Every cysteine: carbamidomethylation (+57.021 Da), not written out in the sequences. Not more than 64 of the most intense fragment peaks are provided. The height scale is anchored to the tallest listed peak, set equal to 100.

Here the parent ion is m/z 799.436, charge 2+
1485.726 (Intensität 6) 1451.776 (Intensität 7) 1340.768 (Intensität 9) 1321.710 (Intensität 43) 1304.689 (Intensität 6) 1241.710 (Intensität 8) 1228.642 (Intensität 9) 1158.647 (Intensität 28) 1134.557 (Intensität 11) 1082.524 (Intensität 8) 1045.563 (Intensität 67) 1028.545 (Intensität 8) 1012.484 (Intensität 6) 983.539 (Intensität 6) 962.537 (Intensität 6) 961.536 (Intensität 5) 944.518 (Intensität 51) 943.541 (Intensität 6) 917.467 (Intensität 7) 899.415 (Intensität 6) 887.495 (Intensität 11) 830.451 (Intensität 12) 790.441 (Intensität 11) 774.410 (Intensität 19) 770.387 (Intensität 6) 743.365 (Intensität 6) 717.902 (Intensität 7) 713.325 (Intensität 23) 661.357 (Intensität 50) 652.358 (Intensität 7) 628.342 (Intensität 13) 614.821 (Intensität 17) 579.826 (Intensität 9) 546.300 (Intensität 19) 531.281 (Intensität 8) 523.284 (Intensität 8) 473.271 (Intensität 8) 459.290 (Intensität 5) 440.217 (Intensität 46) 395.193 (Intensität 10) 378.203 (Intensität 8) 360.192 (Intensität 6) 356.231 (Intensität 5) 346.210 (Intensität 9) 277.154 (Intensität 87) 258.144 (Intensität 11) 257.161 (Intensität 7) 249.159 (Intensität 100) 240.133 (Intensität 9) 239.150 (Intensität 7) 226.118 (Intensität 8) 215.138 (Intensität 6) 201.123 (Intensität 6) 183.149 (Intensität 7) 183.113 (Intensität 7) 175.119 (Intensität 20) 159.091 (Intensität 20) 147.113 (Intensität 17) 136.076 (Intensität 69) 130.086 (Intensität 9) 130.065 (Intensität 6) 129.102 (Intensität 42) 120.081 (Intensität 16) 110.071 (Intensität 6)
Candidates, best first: {"YIYLTGLLDRNEK": "99%"}
PTMs: none
Elemental formula: C73H116N18O22
Explained intensity: 68%
Order not shown by the fragments: L8-D9, R10-E12
Explained peaks: y1 = 147.113 | y4 = 546.300 | y6 = 774.410 | y7 = 887.495 | y8 = 944.518 | y9 = 1045.563 | y9^2+ = 523.284 | y10 = 1158.647 | y10^2+ = 579.826 | y11 = 1321.710 | y11^2+ = 661.357 | y12^2+ = 717.902 | b2 = 277.154 | b3 = 440.217 | y1-H2O = 129.102 | y1-NH3 = 130.086 | y2-H2O = 258.144 | y9-NH3 = 1028.545 | y11-H2O^2+ = 652.358 | b11-H2O = 1304.689 | a2 = 249.159 | LT internal = 215.138 | YLT-H2O internal = 360.192 | YLT internal = 378.203 | imm(Y) = 136.076
Likely also present: KQVGQLIGQWLAQK/2 at m/z 798.96, with b2 = 257.161 | y3 = 346.210 | b3 = 356.231 | y4 = 459.290 | y7 = 830.451 | y8 = 943.541 | y12 = 1340.768

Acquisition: The analysed material came from Nasonia vitripennis. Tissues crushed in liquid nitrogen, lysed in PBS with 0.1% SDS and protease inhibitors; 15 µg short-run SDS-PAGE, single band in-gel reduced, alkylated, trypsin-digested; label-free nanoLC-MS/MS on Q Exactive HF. Proteolysis: trypsin. Analysis was carried out on Q Exactive HF.